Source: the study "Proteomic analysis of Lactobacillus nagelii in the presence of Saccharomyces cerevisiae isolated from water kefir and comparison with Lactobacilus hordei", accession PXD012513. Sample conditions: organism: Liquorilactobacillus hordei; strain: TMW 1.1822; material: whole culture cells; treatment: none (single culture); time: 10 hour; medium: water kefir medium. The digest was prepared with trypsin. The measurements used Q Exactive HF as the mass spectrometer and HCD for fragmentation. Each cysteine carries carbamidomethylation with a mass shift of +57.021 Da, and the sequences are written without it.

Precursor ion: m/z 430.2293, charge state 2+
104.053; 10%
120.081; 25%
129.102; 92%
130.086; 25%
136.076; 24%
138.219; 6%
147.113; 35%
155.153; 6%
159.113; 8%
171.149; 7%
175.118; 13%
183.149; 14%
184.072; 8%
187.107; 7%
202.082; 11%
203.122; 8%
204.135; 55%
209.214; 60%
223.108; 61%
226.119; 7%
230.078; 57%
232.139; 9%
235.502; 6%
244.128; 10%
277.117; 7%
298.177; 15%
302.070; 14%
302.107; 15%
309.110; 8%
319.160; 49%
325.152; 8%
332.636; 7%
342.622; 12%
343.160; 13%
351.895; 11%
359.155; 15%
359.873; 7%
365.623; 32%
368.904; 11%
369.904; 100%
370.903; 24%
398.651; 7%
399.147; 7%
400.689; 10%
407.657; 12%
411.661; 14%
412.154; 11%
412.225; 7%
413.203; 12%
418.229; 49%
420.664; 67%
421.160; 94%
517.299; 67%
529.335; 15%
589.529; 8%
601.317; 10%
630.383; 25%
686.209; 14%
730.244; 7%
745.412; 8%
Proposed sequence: NDIVVDGK
Certainty: very high, 99%
Mods: none
Monoisotopic mass: 858.4447 Da
Matched intensity: 37%
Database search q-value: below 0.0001
Precursor neutral mass: 858.444 Da
Order not shown by the fragments: none
Matched peaks:
104.053; 10% unassigned
120.081; 25% unassigned
129.102; 92% y1-H2O
130.086; 25% y1-NH3
136.076; 24% unassigned
138.219; 6% unassigned
147.113; 35% y1
155.153; 6% unassigned
159.113; 8% unassigned
171.149; 7% unassigned
175.118; 13% unassigned
183.149; 14% unassigned
184.072; 8% unassigned
187.107; 7% y2-NH3
202.082; 11% a2
203.122; 8% unassigned
204.135; 55% y2
209.214; 60% unassigned
223.108; 61% unassigned
226.119; 7% unassigned
230.078; 57% b2
232.139; 9% unassigned
235.502; 6% unassigned
244.128; 10% unassigned
277.117; 7% unassigned
298.177; 15% unassigned
302.070; 14% unassigned
302.107; 15% unassigned
309.110; 8% unassigned
319.160; 49% y3
325.152; 8% b3-H2O
332.636; 7% unassigned
342.622; 12% unassigned
343.160; 13% b3
351.895; 11% unassigned
359.155; 15% unassigned
359.873; 7% unassigned
365.623; 32% unassigned
368.904; 11% unassigned
369.904; 100% unassigned
370.903; 24% unassigned
398.651; 7% unassigned
399.147; 7% unassigned
400.689; 10% unassigned
407.657; 12% unassigned
411.661; 14% unassigned
412.154; 11% unassigned
412.225; 7% unassigned
413.203; 12% unassigned
418.229; 49% y4
420.664; 67% unassigned
421.160; 94% unassigned
517.299; 67% y5
529.335; 15% unassigned
589.529; 8% unassigned
601.317; 10% unassigned
630.383; 25% y6
686.209; 14% unassigned
730.244; 7% unassigned
745.412; 8% y7